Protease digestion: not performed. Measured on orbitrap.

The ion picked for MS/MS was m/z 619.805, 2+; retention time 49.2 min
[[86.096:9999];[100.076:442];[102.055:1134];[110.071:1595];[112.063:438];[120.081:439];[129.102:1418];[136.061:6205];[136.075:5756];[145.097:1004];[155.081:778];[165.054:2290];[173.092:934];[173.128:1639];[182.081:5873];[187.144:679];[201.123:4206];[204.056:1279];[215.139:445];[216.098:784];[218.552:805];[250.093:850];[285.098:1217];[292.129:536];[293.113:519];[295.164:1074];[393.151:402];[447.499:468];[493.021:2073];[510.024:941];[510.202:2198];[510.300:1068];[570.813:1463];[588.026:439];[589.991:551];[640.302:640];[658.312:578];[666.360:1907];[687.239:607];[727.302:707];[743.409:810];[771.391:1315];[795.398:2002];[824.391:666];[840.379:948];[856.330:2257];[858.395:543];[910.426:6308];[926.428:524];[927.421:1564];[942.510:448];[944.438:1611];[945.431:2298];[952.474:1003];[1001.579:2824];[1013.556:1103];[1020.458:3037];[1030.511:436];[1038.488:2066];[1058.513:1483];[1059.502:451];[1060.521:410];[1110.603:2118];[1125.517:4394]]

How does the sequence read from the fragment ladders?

The precursor is at m/z 619.805, its charge is 2+, and its neutral mass is 1237.595 Da.

y series, read from the C-terminus, starting from water plus a proton (19.018):
y1 182.081: +163.063 = Y
y2 295.164: +113.083 = L/I
y 666.360: +371.196 = a gap (residues unknown)
y 795.398: +129.038 = E
y 910.426: +115.028 = D
y 1038.488: +128.062 = Q
y 1125.517: +87.029 = S
Last y -> MH+ (whole peptide): 113.09 = L/I

b ions read from the N-terminal end; the starting point is a proton (1.007):
b2 201.123: +200.116 = possibly L/I + S, or T + V (order not shown)
b 944.438: +743.315 = a gap (residues unknown)
Gap between the last b ion and the whole peptide (MH+, less water): 276.15 = possibly L/I + Y (order not shown)

Partial sequence: LSQDE[371.196]LY. Read L as L or I.

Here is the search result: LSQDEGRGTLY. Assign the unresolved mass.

- GRGT: calculated 371.192, observed 371.196
The peptide's calculated mass is 1237.594 Da.

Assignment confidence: 99%
Ion assignments:
- 86.096: imm. L/I
- 102.055: imm. E
- 136.075: imm. Y
- 173.128: a2
- 182.081: y1
- 187.144: int(TL-28)
- 201.123: b2
- 215.139: int(TL)
- 216.098: int(SQ)
- 295.164: y2
- 666.360: y6
- 795.398: y7
- 910.426: y8
- 926.428: b9-18
- 927.421: b9-17
- 944.438: b9
- 1038.488: y9
- 1125.517: y10